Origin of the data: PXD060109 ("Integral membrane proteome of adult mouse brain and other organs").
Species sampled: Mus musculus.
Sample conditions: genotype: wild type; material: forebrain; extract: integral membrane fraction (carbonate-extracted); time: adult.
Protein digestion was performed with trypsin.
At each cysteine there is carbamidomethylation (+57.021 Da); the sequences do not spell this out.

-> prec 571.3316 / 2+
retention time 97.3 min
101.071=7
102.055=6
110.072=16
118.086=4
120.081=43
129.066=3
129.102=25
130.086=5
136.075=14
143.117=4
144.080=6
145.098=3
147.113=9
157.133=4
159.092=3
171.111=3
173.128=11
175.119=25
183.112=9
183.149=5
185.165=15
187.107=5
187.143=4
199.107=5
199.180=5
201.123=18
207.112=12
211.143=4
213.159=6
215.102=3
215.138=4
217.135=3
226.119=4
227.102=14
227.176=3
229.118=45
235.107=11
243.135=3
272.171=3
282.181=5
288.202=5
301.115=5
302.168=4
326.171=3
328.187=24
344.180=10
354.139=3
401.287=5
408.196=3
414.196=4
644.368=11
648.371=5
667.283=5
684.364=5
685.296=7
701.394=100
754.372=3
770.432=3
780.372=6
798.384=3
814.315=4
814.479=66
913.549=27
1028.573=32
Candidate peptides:
* IDVIGNEILR (99%)
Modified residues: none | Precursor mass error: -1.4 ppm | Bond coverage: 8 of 9 | Order not fixed by the main ion series: N6-E7
Fragment ions:
mz,ion
102.055,Imm-E
143.117,IG-CO internal
171.111,IG internal
175.119,y1
185.165,VI-CO internal
187.107,DV-CO internal
199.180,IL-CO internal
201.123,a2
213.159,VI internal
215.102,DV internal
215.138,EI-CO internal
227.176,IL internal
229.118,b2
243.135,EI internal
288.202,y2
301.115,GNE internal
328.187,b3
401.287,y3
414.196,IGNE internal
644.368,y5
684.364,y6-NH3
701.394,y6
814.479,y7
913.549,y8
1028.573,y9